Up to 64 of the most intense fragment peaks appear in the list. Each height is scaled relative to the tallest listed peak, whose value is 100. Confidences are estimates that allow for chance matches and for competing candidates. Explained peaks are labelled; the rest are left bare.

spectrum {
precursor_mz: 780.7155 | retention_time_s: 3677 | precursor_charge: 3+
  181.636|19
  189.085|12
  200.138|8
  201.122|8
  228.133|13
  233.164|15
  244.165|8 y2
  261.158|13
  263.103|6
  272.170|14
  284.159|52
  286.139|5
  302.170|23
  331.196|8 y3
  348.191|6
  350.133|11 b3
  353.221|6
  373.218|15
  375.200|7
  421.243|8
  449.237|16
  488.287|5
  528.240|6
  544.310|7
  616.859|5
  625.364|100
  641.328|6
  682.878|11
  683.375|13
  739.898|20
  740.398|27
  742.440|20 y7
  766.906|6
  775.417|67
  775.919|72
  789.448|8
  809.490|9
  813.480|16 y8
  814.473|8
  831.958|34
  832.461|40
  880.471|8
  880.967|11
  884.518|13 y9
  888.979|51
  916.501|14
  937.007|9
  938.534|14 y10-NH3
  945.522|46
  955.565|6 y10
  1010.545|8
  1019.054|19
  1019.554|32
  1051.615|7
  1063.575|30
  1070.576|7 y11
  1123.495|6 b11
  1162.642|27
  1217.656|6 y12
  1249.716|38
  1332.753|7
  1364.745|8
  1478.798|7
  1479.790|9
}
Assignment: SDFLGDSNSSIFDAAAGIQLSPK
Match probability: 0.90
Chemical formula: C102H158N26O37; Share of listed intensity explained: 10%; Neutral mass: 2339.125 Da; Peptide ends: one end was not made by the enzyme

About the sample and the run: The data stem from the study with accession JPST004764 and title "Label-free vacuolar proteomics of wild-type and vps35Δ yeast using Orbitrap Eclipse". Taxon: Saccharomyces cerevisiae. For digestion, trypsin was used. Spectra were recorded on Orbitrap Eclipse using HCD fragmentation.